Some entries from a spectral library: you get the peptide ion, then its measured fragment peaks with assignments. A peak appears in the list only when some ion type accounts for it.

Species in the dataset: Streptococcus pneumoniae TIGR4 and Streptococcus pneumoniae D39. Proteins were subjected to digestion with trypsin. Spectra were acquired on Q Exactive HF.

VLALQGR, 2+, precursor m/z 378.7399
185.161,100 <a2>;
86.097,87 <immonium L/I>;
72.081,77 <immonium V>;
544.318,76 <y5>;
175.119,32 <y1>;
213.159,28 <b2>;
473.278,16 <y4>;
360.196,15 <y3>;
158.092,14 <y1-NH3>;
343.172,8 <y3-NH3>;
232.137,7 <y2>;
101.071,6 <immonium Q>;
657.409,5 <y6>;
284.195,4 <b3>;
313.184,4 <int(ALQ)>;
112.088,3 <immonium R-NH3>
Assignment confidence: 99%

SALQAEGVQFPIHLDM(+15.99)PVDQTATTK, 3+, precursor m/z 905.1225
960.517,100 <y9>;
272.158,84 <b3>;
349.210,76 <y3>;
1158.557,65 <y11-CH4SO>;
248.159,60 <y2>;
649.352,56 <y6>;
1271.636,55 <y12-CH4SO>;
764.373,48 <y7>;
1043.526,45 <y10-CH4SO>;
1682.830,44 <y15>;
809.924,43 <y15-CH4SO++>;
521.290,42 <y5>;
285.155,42 <int(GVQ)>;
842.408,40 <y15++ isotope>;
440.212,38 <int(PVDQ)>;
576.307,38 <int(PIHLD)>;
1335.631,36 <y12>;
1107.555,34 <y10>;
736.852,34 <y13++>;
1222.562,31 <y11>;
420.248,30 <y4>;
631.341,29 <y6-H2O>;
632.316,29 <y6-NH3>;
1125.574,26 <y21-CH4SO++>;
970.500,26 <y17-H2O++>;
841.914,24 <y15++>;
970.982,24 <y17-NH3++>;
1157.582,23 <y21++>;
254.150,20 <b3-H2O>
Assignment confidence: 99%

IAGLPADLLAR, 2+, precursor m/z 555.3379
242.149,100 <b3>;
755.440,84 <y7>;
86.097,64 <immonium L/I>;
185.128,53 <b2>;
472.321,43 <y4>;
157.133,33 <a2>;
378.224,20 <y7++>;
925.532,18 <y9>;
175.117,13 <y1>;
587.352,12 <y5>
Assignment confidence: 99%